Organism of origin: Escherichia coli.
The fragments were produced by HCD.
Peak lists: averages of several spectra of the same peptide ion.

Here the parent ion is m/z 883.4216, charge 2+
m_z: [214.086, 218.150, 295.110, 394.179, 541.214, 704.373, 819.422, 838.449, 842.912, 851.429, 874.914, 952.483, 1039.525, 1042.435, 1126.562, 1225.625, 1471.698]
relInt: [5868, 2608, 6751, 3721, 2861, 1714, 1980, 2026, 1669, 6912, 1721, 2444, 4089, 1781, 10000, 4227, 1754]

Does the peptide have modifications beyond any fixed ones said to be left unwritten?
Yes. What should be reported: oxidation on M2 and oxidation on M4.

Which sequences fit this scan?
- FM(+15.99)VM(+15.99)VSSNGGQQHIAK 0.99

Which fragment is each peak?
218.150 y2, 295.110 b2, 394.179 b3, 541.214 b4, 838.449 y8, 851.429 precursor-64^2, 874.914 precursor-17^2, 952.483 y9, 1039.525 y10, 1042.435 b10, 1126.562 y11, 1225.625 y12

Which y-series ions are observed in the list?
y2, y8, y9, y10, y11 and y12.

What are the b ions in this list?
b2, b3, b4 and b10.

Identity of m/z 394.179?
m/z: 394.179 | Ion: b3 | Description: the first 3 residues (FMV), charge 1+

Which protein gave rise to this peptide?
Tol-Pal system protein TolB (tolB, P0A855), residues 345 to 360.